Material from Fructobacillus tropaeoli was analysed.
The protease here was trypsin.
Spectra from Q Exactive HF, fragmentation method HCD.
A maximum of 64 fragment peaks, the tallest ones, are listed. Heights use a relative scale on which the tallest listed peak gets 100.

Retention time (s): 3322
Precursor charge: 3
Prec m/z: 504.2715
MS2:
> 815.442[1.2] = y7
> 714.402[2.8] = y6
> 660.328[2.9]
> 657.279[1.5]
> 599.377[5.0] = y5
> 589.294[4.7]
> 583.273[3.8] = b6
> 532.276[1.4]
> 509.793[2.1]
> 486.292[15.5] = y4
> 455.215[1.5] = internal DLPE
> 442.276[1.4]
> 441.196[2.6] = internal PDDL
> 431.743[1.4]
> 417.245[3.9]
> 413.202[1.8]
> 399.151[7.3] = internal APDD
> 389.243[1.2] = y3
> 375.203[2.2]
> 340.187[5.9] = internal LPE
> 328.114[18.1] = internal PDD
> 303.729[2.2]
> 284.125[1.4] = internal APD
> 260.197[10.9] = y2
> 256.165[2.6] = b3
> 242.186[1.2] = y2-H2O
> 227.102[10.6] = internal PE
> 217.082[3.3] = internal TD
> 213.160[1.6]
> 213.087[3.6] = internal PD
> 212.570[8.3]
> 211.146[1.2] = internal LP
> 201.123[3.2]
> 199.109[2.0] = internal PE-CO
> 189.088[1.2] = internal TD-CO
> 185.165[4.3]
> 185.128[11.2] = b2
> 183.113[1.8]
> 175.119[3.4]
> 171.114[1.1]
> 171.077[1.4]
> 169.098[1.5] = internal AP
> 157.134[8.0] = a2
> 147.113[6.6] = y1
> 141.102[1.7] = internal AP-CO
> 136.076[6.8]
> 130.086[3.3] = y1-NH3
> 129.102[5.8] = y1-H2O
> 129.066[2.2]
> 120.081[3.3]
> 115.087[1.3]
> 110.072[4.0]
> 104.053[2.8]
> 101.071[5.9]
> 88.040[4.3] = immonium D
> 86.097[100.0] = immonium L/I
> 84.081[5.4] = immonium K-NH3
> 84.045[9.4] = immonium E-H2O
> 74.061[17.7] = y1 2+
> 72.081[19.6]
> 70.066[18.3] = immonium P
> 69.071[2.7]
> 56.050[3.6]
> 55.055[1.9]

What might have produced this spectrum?
IAAPDDLTDLPEIK, 99%

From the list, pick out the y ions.
y1, y2, y3, y4, y5, y6 and y7.

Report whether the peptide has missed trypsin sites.
Count: 0.

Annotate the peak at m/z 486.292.
The peak at m/z 486.292 is the ion y4, which here means the last 4 residues (PEIK), charge 1+.

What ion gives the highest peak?
Identity of m/z 86.097: immonium L/I - the immonium ion of leucine or isoleucine.